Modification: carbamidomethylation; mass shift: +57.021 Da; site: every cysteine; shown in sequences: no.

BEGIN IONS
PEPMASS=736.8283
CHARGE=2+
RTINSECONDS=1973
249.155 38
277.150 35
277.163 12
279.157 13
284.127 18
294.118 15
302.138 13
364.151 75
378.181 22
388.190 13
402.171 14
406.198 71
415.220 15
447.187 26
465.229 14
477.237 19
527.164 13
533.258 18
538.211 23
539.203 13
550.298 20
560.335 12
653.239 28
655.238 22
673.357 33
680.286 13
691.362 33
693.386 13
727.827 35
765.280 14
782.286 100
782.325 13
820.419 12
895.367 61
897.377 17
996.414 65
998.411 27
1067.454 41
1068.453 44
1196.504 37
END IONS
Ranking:
- IYEATLEDCCAK 50%
- LYEATLEDCCAK 50%
The I/L forms fit the peaks equally well.
Peak annotations, assuming the first:
ion	m/z
a2	249.155
b2	277.150
YEA internal	364.151
y3	378.181
b3-18	388.190
b3	406.198
EATL internal	415.220
b4	477.237
y4	538.211
y5	653.239
b6-18	673.357
y11^2+	680.286
b6	691.362
p-18^2+	727.827
y6	782.286
b7	820.419
y7	895.367
y8	996.414
y9	1067.454
y9 M+1	1068.453
y10	1196.504

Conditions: The study covers Homo sapiens and Sus scrofa domesticus. Digestion: trypsin. Data were collected on Bruker Daltonics timsTOF series.